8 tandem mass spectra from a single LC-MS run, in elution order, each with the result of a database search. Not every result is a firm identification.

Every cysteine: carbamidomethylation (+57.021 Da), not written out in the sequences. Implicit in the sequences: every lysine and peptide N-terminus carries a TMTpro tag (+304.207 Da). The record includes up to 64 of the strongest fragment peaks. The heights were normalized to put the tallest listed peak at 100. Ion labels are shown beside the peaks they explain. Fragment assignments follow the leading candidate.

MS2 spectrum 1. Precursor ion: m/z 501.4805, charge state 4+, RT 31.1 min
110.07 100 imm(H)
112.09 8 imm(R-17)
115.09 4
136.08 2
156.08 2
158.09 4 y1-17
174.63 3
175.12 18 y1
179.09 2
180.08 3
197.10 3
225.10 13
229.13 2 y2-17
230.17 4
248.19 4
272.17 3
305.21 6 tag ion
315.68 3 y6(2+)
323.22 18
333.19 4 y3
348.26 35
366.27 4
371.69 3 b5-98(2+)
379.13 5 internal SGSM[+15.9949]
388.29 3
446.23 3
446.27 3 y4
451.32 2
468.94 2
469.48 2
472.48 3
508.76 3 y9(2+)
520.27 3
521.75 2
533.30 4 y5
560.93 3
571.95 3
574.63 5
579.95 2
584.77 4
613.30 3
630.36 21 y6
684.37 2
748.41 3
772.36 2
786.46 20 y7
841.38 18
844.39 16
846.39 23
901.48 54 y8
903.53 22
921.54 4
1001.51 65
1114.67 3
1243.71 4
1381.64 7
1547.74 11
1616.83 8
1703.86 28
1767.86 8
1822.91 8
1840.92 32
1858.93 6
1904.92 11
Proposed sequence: HS[+79.9663]SGSM[+15.9949]DDRPSISAR
Estimated confidence: low
Alternative assignments: HSSGS[+79.9663]M[+15.9949]DDRPSISAR, very low; HSS[+79.9663]GSM[+15.9949]DDRPSISAR, very low
The doubt is over which residue is modified.
Precursor neutral mass: 2001.893 Da

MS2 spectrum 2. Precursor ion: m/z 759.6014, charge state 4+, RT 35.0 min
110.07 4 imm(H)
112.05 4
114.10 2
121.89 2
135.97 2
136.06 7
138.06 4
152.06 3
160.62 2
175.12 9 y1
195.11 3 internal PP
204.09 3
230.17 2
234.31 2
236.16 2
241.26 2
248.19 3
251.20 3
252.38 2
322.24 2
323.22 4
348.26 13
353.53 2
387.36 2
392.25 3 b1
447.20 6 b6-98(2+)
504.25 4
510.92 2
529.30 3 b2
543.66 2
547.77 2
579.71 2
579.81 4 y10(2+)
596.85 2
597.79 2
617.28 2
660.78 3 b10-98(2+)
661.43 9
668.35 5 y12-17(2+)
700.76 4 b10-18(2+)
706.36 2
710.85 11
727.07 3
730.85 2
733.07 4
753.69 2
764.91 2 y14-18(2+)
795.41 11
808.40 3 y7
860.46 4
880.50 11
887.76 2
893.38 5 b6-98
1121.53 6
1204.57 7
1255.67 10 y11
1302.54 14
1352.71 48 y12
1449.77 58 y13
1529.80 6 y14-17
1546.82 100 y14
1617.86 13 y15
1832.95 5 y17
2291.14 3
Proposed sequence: SHS[+79.9663]GAS[+79.9663]PDNTAPPPPPPRPQPSHSR
Estimated confidence: fairly high
Cleavages seen: 11 of 24 | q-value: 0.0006 | Precursor neutral mass: 3034.376 Da

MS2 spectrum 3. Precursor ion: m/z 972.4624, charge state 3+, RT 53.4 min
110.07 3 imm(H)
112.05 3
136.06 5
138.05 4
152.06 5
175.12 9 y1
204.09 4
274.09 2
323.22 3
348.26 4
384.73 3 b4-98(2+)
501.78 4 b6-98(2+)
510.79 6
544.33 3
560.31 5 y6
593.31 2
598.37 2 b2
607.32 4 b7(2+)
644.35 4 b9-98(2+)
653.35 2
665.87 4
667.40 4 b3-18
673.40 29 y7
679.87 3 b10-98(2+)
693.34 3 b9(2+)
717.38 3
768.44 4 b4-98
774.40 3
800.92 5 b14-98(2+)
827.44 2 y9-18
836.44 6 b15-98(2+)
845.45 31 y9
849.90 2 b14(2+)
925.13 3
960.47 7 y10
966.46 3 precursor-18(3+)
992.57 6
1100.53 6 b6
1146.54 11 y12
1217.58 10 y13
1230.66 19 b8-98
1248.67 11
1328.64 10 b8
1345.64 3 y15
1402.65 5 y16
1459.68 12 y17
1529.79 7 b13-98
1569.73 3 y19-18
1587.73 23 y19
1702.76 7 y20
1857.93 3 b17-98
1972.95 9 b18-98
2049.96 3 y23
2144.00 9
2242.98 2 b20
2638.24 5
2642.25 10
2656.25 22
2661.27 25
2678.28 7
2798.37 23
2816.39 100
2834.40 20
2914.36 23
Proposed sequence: HRST[+79.9663]PHLDGAGGGAAGEDGDLGLGSAR
Estimated confidence: low
Alternative assignments: HRS[+79.9663]TPHLDGAGGGAAGEDGDLGLGSAR, low
The doubt is over which residue is modified.
Organism: Rattus norvegicus | Precursor neutral mass: 2914.365 Da

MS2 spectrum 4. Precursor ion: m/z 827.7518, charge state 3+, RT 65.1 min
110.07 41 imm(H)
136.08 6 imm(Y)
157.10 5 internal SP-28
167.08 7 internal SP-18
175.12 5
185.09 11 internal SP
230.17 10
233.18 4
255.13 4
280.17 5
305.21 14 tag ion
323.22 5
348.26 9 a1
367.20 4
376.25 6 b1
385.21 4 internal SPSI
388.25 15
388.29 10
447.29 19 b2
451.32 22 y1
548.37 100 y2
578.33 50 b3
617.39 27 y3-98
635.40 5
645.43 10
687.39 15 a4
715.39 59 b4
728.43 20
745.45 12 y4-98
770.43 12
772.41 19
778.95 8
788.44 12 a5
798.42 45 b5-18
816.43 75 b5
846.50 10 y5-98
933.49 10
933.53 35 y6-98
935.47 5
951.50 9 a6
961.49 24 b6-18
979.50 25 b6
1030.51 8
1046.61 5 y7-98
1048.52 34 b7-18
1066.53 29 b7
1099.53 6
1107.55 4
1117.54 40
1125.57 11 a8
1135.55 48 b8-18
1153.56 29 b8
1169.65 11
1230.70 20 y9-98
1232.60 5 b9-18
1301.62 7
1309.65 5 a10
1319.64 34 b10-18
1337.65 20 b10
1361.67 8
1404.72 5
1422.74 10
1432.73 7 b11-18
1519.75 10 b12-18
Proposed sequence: AAMHTYSSPSISTQS[+79.9663]PK
Estimated confidence: fairly high
Alternative assignments: AAMHTYSSPSIST[+79.9663]QSPK, very low
The doubt is over which residue is modified.
Cleavages seen: 11 of 16 | Precursor neutral mass: 2480.234 Da

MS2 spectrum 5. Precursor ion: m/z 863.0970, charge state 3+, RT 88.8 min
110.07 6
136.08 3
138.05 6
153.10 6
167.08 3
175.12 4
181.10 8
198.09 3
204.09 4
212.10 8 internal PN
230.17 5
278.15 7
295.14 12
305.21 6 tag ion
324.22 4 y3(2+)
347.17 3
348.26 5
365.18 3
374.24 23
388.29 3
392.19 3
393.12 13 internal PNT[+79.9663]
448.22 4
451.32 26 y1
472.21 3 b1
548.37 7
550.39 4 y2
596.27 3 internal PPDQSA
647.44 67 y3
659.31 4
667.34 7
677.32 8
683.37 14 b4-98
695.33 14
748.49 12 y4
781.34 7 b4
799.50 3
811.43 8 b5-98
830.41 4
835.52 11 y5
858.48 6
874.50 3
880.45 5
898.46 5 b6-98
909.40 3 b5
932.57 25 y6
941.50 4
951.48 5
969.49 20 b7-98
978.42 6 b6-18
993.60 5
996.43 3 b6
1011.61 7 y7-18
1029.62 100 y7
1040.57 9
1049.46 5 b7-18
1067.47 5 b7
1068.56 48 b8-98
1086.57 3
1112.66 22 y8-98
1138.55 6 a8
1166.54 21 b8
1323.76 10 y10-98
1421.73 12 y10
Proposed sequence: S[+79.9663]PPDQSAVPNT[+79.9663]PPSTPVK
Estimated confidence: high
Cleavages seen: 13 of 17 | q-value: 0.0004 | Organism: Rattus norvegicus | Precursor neutral mass: 2586.269 Da

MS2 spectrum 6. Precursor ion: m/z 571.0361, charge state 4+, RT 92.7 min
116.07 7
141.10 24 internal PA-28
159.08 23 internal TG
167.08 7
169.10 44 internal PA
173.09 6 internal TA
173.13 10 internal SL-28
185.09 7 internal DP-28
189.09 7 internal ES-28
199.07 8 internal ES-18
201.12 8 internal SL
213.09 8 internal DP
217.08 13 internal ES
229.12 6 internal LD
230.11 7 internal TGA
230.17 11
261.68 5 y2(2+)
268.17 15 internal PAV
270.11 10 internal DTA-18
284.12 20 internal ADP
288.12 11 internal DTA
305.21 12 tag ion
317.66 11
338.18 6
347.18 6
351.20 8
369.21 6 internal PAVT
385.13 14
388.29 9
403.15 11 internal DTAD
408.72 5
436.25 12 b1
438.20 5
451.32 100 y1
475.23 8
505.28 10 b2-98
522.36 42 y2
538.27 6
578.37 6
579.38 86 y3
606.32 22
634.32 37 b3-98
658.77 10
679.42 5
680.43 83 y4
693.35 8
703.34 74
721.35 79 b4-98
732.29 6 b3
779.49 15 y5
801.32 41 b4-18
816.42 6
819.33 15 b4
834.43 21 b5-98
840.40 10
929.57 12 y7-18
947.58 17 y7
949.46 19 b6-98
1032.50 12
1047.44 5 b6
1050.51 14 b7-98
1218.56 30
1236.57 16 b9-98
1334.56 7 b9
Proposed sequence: MS[+79.9663]ESLDTADPAVTGAK
Estimated confidence: high
Cleavages seen: 10 of 15 | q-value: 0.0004 | Organism: Rattus norvegicus | Precursor neutral mass: 2280.115 Da

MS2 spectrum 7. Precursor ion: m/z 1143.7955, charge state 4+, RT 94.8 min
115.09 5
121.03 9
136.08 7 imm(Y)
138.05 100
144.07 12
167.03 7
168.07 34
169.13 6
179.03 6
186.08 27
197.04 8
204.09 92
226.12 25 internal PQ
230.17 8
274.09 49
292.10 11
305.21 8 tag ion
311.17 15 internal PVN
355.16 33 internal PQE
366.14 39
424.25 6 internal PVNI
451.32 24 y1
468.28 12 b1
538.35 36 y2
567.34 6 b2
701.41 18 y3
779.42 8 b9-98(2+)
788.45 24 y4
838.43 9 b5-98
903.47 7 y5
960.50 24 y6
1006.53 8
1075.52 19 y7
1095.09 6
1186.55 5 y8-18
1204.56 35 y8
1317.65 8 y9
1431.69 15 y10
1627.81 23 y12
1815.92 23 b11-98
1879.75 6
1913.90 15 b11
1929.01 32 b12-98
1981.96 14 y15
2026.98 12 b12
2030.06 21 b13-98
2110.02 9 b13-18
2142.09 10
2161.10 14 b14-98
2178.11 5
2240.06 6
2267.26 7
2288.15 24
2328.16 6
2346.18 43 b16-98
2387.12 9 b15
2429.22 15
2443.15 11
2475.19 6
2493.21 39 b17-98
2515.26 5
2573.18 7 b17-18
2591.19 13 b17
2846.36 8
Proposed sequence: YVS[+79.9663]SDGTEKEEITMQGM[+15.9949]PQEPVNIEDGDSYSK
Estimated confidence: low
Alternative assignments: YVSS[+79.9663]DGTEKEEITMQGM[+15.9949]PQEPVNIEDGDSYSK, very low; YVS[+79.9663]SDGTEKEEITM[+15.9949]QGMPQEPVNIEDGDSYSK, very low; YVSSDGT[+79.9663]EKEEITMQGM[+15.9949]PQEPVNIEDGDSYSK, very low
The doubt is over which residue is modified.
Precursor neutral mass: 4571.153 Da

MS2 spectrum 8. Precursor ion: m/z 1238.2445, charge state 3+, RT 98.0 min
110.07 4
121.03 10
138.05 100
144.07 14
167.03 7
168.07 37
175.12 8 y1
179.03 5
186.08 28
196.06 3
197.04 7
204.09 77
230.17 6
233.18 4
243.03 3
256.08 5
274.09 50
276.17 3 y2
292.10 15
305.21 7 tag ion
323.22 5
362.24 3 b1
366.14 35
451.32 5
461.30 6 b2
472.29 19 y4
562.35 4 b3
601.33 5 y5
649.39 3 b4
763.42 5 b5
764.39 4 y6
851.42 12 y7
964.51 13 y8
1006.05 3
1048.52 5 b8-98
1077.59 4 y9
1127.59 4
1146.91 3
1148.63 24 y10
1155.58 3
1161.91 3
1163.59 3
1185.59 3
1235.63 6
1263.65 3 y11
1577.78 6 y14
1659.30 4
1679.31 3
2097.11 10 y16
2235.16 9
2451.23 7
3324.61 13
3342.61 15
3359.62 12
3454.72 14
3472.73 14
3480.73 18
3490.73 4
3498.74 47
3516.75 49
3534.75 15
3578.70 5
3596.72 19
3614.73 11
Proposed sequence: GVTSNTS[+79.9663]DSESS[+79.9663]SKGQEDAILSYEPVTR
Estimated confidence: very low
Alternative assignments: GVTSNT[+79.9663]SDSESS[+79.9663]SKGQEDAILSYEPVTR, very low; GVTSNTS[+79.9663]DS[+79.9663]ESSSKGQEDAILSYEPVTR, very low; GVTSNTS[+79.9663]DSES[+79.9663]SSKGQEDAILSYEPVTR, very low
The doubt is over which residue is modified.
Precursor neutral mass: 3711.712 Da

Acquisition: Sample organism: Rattus norvegicus. Sample details: material: hippocampus; time: aged (70 weeks old at start); extract: phosphopeptide enrichment; tmt mix: ethanol gavage and water gavage rats; fraction: 4. The protease here was trypsin. What were the spectra measured on? Q Exactive HF.